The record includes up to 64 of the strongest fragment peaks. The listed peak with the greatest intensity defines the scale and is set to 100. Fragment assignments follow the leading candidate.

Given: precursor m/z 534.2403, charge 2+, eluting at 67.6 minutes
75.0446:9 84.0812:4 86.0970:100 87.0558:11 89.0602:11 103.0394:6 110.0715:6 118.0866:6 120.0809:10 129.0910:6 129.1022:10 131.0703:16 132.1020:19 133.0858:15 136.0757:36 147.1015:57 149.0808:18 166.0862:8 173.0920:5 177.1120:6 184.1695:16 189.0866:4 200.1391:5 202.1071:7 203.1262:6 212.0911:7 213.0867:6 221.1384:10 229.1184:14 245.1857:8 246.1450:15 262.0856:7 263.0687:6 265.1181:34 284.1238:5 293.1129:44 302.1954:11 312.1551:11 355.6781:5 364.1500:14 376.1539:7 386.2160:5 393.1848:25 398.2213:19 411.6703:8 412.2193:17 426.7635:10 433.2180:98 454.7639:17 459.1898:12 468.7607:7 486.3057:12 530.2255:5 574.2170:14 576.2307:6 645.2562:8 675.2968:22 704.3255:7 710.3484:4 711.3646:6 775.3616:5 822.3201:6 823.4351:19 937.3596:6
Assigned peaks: 132.10 y1 | 246.15 y2 | 393.18 y3 | 704.33 y6 | 775.36 y7 | 293.11 b2 | 364.15 b3 | 576.23 b5 | 675.30 b6 | 229.12 y2-NH3 | 376.15 y3-NH3 | 711.36 y7-CH4SO | 265.12 a2 | 284.12 APD internal | 312.16 PDV internal | 459.19 PDVM[Oxidation] internal | 86.10 immonium L/I | 87.06 immonium N | 136.08 immonium Y
Shortlist:
- YEAPDVM[Oxidation]NL - 99%
PTMs: oxidation on M7
Calculated monoisotopic mass: 1066.4641 Da
Error: +1.8 ppm
Intensity explained: 42%
Bond coverage: 6 of 8
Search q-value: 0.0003

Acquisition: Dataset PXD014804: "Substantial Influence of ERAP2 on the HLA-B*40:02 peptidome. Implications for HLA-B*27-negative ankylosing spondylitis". Sample: Homo sapiens. Sample details: strain: HMy2.C1R transfected with HLA-B*40:02; material: B lymphoblastoid cells; extract: HLA class I-bound peptides (W6/32 immunoaffinity, acid elution). These peptides were analyzed without prior protease digestion. Acquisition: HCD on Q Exactive.